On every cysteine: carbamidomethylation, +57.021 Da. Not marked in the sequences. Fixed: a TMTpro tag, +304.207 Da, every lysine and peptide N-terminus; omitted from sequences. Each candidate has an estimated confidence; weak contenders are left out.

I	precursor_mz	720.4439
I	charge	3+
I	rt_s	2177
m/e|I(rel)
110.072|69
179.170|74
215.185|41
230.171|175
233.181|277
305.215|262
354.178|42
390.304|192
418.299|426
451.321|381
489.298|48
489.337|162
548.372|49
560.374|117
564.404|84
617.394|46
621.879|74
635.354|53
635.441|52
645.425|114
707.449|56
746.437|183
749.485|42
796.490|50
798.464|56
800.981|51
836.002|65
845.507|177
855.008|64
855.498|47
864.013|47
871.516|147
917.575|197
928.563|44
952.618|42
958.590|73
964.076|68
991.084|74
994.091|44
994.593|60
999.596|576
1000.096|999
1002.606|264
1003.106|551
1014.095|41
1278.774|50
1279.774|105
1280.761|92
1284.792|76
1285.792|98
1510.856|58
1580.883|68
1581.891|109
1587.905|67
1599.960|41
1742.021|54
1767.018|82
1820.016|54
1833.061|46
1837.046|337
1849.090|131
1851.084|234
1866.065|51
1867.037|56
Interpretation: IAAGEVIQRPANAIK
Match probability: 99%
Lower-ranked matches: -
PTMs: only the fixed ones; Elemental formula: C84[13C]14H169N23[15N]4O26; Monoisotopic mass: 2158.3083 Da; Error: +0.7 ppm; Matched intensity: 35%; Bond coverage: 12 of 14; Protein match: DNA mismatch repair protein Mlh1 (MLH1, P40692); Residues the ladder does not order: Q8-R9, P10-A11
Interpreted peaks: 418.30: b1, 451.32: y1, 305.22: intact tag, 917.58: y6, 390.30: a1, 746.44: b5, 845.51: b6, 489.34: b2, 871.52: y14++, 560.37: b3, 564.40: y2, 621.88: b9++, 958.59: b7, 836.00: y13++, 855.01: b14++, 707.45: y10++, 798.46: b13++, 1742.02: y14, 635.44: y3, 617.39: b4, 749.49: y4, 354.18: internal-PANA, 1599.96: y12

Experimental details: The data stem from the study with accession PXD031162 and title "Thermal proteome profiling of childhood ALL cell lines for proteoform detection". The sample is from Homo sapiens. Cells heated 3 min at 8 temperatures (41–63 °C), freeze-thaw lysis, soluble fraction digested with Lys-C/trypsin, TMTpro 16-plex labeled (two cell lines per set), HiRIEF fractionation (pI 3-10), nanoLC C18 on Q Exactive HF, DDA top5 HCD. Conditions of this sample: material: cells; health: childhood B cell precursor acute lymphoblastic leukemia; extract: soluble protein after heat treatment; fraction: 56. Enzymatic digestion was performed using trypsin. Spectra from Q Exactive HF, fragmentation method HCD.